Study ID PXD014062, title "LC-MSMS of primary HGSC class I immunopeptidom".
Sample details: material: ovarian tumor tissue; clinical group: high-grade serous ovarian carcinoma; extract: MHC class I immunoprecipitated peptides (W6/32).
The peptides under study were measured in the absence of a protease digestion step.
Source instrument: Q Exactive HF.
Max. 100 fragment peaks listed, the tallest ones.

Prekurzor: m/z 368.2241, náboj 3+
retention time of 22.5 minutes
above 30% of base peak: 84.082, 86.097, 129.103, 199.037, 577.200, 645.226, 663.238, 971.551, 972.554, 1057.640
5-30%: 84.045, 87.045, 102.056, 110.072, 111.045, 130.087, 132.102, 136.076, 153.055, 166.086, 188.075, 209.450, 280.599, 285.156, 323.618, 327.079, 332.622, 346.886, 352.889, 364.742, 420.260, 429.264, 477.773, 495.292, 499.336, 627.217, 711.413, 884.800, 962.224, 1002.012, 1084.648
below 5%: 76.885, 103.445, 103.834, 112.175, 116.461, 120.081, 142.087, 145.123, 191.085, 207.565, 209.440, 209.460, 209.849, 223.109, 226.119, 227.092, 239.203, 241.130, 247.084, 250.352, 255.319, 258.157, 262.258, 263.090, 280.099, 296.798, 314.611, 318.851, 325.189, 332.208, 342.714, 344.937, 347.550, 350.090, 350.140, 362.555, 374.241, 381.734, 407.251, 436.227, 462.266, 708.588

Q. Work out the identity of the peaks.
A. {"84.045": "E-H2O immonium", "84.082": "K-NH3 immonium", "86.097": "L/I immonium", "102.056": "E immonium", "132.102": "y1", "241.130": "b2-NH3", "258.157": "b2", "364.742": "b6 2+", "420.260": "b7-H2O 2+", "429.264": "b7 2+", "477.773": "b8-NH3 2+", "499.336": "b4"}

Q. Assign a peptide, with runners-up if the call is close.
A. TRLKTKENL
Conf.: fairly confident